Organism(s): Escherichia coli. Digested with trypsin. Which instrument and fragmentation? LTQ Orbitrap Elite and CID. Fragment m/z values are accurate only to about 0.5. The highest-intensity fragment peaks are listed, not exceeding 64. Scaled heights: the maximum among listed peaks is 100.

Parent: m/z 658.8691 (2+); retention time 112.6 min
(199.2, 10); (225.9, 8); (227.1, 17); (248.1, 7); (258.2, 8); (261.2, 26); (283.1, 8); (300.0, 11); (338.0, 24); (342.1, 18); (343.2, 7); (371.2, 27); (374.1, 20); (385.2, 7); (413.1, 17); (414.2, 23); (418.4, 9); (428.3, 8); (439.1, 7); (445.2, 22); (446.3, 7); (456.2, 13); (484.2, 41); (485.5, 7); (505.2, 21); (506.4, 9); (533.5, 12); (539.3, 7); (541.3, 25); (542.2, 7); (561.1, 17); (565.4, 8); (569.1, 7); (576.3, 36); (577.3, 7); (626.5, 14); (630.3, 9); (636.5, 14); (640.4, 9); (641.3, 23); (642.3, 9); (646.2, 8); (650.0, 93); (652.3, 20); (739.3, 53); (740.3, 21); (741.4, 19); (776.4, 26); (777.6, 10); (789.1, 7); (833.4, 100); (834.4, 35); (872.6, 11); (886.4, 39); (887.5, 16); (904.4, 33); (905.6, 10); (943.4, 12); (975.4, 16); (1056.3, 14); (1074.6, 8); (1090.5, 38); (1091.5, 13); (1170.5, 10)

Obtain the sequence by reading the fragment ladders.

For precursor m/z 658.8691 and charge 2+: neutral mass 1315.724 Da.

y series from the C-terminal end, starting value H2O + H+ (19.018):
y2 261.2: +242.2 = a gap, perhaps E + L/I, or K/Q + N
y3 374.1: +112.9 = L/I
y4 445.2: +71.1 = A
y5 576.3: +131.1 = M
y7 776.4: +200.1 = a gap, perhaps A + E, or L/I + S, or T + V
y8 833.4: +57.0 = G
y9 904.4: +71.0 = A
y10 975.4: +71.0 = A
y11 1090.5: +115.1 = D
Subtract the last y ion from the whole peptide (MH+): 226.2 = a gap, perhaps E + P, or L/I + L/I

b-ion series, N-terminus onward, starting at 1.007 (a proton):
b2 227.1: +226.1 = a gap, perhaps E + P, or L/I + L/I
b3 342.1: +115.0 = D
b4 413.1: +71.0 = A
b5 484.2: +71.1 = A
b6 541.3: +57.1 = G
b? 943.4: +402.1 = a gap that this step does not resolve
b? 1170.5: +227.1 = a gap, perhaps A + R, or K/Q + V, or L/I + N
Step from the last b ion to MH+ less water: 128.2 = K/Q

Joining the ladders at b 1170.5 and y 261.2: 114.0 = N

Putting the steps together: [226.1 Da]DAAG[200.1 Da]MALN(K/Q). This is not a full sequence. Leu and Ile weigh the same, so both are written L.

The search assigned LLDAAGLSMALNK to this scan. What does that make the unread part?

226.1 = LL (calculated 226.168)
200.1 = LS (calculated 200.116)
Whole peptide: calculated 1315.717 Da, measured 1315.724.

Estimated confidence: almost certain, 99%
Interpreted peaks:
y(2): 261.2
y(3): 374.1
y(4): 445.2
y(5): 576.3
y(7): 776.4
y(8): 833.4
y(9): 904.4
y(10): 975.4
y(11): 1090.5
b(2): 227.1
b(3): 342.1
b(4): 413.1
b(5): 484.2
b(6): 541.3
b(10): 943.4
b(12): 1170.5
y(4)-NH3: 428.3
y(6)-NH3: 646.2
a(2): 199.2
a(4): 385.2
a(5): 456.2
p-H2O^2: 650.0
y(4) M+1: 446.3
b(6) M+1: 542.2
y(5) M+1: 577.3
y(7) M+1: 777.6
y(8) M+1: 834.4
y(11) M+1: 1091.5